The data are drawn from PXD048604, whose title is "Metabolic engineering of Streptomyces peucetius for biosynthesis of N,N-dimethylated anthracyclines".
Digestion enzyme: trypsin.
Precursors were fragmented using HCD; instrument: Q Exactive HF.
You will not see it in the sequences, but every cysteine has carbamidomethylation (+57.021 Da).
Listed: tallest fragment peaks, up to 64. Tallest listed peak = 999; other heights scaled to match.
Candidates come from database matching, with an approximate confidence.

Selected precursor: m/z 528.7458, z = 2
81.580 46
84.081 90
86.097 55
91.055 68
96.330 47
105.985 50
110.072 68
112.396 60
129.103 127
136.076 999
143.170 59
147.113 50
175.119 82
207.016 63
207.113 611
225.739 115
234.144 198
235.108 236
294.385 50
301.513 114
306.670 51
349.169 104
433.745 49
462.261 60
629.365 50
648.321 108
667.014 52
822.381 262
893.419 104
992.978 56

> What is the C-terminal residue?
The residue is lysine (K).

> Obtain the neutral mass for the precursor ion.
From (m/z − 1.00728) × 2 we get 1055.477 Da.

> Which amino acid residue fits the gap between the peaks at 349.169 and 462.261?
The difference is 113.092, which corresponds to leucine or isoleucine (L/I), residue mass 113.084.

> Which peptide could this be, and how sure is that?
* YASSGEIN(deam)SK (prob. 99%)

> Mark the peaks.
84.08 [imm K-NH3], 86.10 [imm L/I], 129.10 [y1-H2O], 136.08 [imm Y], 147.11 [y1], 207.11 [a2], 234.14 [y2], 235.11 [b2], 349.17 [y3], 462.26 [y4], 648.32 [y6], 822.38 [y8], 893.42 [y9]

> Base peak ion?
The peak at m/z 136.076 is the ion imm Y, which here means the immonium ion of tyrosine.

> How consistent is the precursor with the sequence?
From the calculated m/z, 528.7458, an error of -0.1 ppm follows.

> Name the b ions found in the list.
b2.